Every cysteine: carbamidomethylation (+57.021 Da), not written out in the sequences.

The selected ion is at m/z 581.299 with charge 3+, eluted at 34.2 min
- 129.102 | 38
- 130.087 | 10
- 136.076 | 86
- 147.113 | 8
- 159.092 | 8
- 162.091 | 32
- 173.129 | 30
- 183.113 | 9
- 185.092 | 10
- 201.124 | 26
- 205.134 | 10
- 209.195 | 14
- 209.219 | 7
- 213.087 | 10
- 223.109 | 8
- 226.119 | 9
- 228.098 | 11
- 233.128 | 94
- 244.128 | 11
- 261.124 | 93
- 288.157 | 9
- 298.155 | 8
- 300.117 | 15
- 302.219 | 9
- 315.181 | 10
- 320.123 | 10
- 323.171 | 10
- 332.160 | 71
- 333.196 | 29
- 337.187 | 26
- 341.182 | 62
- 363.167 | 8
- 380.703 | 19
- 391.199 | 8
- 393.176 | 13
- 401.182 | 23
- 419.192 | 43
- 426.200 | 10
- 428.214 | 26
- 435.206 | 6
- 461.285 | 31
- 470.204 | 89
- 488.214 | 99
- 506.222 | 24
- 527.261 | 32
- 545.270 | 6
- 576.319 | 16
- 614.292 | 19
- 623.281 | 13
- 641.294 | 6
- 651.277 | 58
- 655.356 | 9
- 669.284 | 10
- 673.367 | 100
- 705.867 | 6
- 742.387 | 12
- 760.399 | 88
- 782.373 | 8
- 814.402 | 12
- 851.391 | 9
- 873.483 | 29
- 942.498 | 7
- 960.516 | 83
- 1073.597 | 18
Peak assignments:
- y1, 147.11
- y3, 461.29
- y4, 576.32
- y5, 673.37
- y5++, 337.19
- y6, 760.40
- y6++, 380.70
- y7, 873.48
- y8, 960.52
- y9, 1073.60
- y12++, 705.87
- b2, 261.12
- b3, 332.16
- b4, 419.19
- b5, 506.22
- b6, 669.28
- b7, 782.37
- y1-H2O, 129.10
- y1-NH3, 130.09
- y2-H2O, 315.18
- y5-H2O, 655.36
- y6-H2O, 742.39
- y8-H2O, 942.50
- b4-H2O, 401.18
- b5-H2O, 488.21
- b6-H2O, 651.28
- b8-H2O, 851.39
- a1, 162.09
- a2, 233.13
- a4, 391.20
- a6, 641.29
- int(LS-CO), 173.13
- int(LS-H2O), 183.11
- int(SP), 185.09
- int(LS), 201.12
- int(PD), 213.09
- int(DK), 244.13
- int(SLS), 288.16
- int(SPD), 300.12
- int(PDK), 341.18
- int(SPDK), 428.21
- int(PDKW), 527.26
- imm Y, 136.08
- imm W, 159.09
Suggested sequence: [+26.0157]-YAASSYLSLSPDKWK [90%]
Calculated mass: 1740.8723 Da
Explained intensity: 83%
Bonds covered: 12 of 14
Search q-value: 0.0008
Stretches of unproven order: Y1-A2, K13-W14

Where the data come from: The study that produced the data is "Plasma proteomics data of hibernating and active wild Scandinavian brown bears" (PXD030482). Species sampled: Ursus arctos arctos. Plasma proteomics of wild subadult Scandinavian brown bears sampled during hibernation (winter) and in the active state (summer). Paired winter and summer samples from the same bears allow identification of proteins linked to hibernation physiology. The proteins were cleaved with trypsin. Mass spectrometer: Q Exactive HF. Fragmentation method: HCD.